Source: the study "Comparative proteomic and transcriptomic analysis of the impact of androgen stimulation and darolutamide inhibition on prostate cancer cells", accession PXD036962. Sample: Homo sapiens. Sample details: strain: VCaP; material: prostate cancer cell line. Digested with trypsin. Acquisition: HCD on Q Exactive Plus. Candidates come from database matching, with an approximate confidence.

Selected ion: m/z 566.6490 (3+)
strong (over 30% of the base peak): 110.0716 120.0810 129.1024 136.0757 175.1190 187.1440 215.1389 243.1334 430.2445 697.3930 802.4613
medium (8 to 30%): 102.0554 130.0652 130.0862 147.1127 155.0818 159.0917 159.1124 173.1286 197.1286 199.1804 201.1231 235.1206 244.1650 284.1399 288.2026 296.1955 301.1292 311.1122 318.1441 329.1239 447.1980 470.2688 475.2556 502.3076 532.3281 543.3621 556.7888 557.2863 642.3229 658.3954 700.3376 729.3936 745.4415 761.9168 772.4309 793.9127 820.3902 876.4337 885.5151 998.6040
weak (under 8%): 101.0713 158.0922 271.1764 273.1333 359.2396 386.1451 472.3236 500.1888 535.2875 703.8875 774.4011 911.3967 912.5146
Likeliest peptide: YKEAAHLLNDALAIR
ID confidence: 98%
Other candidates: n/a
Monoisotopic mass: 1696.9261 Da
Bonds covered: 9 of 14
Source protein: Kinesin light chain 2 (KLC2, Q9H0B6)
Neutral mass: 1696.925 Da
Residues the ladder does not order: Y1-K2, E3-H6, N9-D10
Assignments: 102.0554 = immonium E; 110.0716 = immonium H; 136.0757 = immonium Y; 158.0922 = y1-NH3; 175.1190 = y1; 271.1764 = y2-NH3; 288.2026 = y2; 359.2396 = y3; 472.3236 = y4; 543.3621 = y5; 700.3376 = b6; 703.8875 = y13++; 772.4309 = y7; 885.5151 = y8; 998.6040 = y9